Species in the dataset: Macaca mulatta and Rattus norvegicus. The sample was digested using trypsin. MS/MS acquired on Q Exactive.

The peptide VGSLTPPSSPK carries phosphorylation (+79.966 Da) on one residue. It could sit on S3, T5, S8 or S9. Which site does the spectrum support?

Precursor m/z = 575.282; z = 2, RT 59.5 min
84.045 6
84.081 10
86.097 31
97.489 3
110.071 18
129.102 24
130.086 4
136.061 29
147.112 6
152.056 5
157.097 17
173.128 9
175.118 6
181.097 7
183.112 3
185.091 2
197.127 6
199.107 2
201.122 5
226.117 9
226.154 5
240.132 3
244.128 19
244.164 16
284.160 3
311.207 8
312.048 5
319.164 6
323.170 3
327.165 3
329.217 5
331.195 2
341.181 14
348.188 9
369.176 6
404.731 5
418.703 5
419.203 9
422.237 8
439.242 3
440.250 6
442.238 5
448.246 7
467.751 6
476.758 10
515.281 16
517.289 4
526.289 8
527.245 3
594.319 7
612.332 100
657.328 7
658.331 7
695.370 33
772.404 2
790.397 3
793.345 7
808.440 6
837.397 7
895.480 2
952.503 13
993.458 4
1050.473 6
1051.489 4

T5 is the site: VGSLT[Phospho]PPSSPK. b3 at 244.128 and y7 at 793.345 can be explained by T5 but not by S3. Ion(s) y5 at 515.281 and y6 at 612.332: match for T5, no match for S8. Ion(s) y3 at 331.195, y5 at 515.281 and y6 at 612.332: match for T5, no match for S9.

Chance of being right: 0.99
Peak annotations: 84.081 = imm. K-NH3, 86.097 = imm. L/I, 129.102 = a2, 130.086 = y1-NH3, 147.112 = y1, 157.097 = b2, 173.128 = internal SL-CO, 183.112 = internal SL-H2O, 185.091 = internal PS, 201.122 = internal SL, 226.117 = b3-H2O, 226.154 = y2-H2O, 244.128 = b3, 244.164 = y2, 331.195 = y3, 348.188 = y7-H3PO4++, 369.176 = internal PPSS, 404.731 = y8-H3PO4++, 440.250 = b5-H3PO4, 448.246 = y9-H3PO4++, 476.758 = y10-H3PO4++, 515.281 = y5, 526.289 = precursor-H3PO4++, 594.319 = y6-H2O, 612.332 = y6, 695.370 = y7-H3PO4, 793.345 = y7, 895.480 = y9-H3PO4, 952.503 = y10-H3PO4, 993.458 = y9, 1050.473 = y10